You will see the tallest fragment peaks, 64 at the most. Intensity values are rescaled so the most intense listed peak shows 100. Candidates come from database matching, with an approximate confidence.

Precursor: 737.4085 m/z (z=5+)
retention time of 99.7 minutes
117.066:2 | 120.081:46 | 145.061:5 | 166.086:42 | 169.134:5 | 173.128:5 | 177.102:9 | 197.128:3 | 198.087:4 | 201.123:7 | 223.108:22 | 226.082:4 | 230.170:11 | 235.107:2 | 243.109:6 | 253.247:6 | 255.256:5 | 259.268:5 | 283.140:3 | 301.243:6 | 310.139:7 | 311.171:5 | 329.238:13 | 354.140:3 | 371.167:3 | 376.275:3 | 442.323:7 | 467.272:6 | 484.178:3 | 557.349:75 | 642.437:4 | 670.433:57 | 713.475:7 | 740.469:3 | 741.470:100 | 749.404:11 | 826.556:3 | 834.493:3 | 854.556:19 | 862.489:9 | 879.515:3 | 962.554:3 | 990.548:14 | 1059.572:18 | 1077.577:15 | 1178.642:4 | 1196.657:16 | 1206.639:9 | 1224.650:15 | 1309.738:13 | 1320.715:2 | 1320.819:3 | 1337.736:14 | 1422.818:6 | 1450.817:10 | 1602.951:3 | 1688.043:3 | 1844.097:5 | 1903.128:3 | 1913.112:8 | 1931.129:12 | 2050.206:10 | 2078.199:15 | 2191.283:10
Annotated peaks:
y1 +F: 166.086
y2 +G: 223.108
y3 +S: 310.139
b1 +(tmt)-V: 329.238
b2 +L: 442.323
b3 +D: 557.349
b4 +L: 670.433
b5 +A: 741.470
b6 +I: 854.556
b10: 1320.819
b13 +PGQ: 1602.951
b15 +IQ: 1844.097
b16 +S: 1931.129
b17 +F: 2078.199
b18 +L: 2191.283
b16-H2O: 1913.112
a1: 301.243
a4: 642.437
a5: 713.475
a6: 826.556
a16: 1903.128
a17: 2050.206
internal SG-CO: 117.066
internal SG: 145.061
internal PV-CO: 169.134
internal LS-CO: 173.128
internal PV: 197.128
internal LS: 201.123
internal SF: 235.107
internal NQ: 243.109
internal PGQ: 283.140
internal PVN: 311.171
internal QNQ: 371.167
internal PVNR: 467.272
F immonium: 120.081
whole tag: 230.170
Candidate peptides:
1) (tmt)-VLDLAIPVNRPGQIQSFLLSGNQNQQSILSGF | 45%
2) (tmt)-VLDLAIPVNRPGQLQSFLLSGNQNQQSILSGF | 45%

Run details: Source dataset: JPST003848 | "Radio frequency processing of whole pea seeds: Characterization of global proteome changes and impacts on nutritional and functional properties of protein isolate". In terms of species, the sample is from Lathyrus oleraceus subsp. oleraceus. Recorded for this sample: material: seed protein isolate. Protease for the digest: trypsin. Tandem mass spectra were obtained on Q Exactive.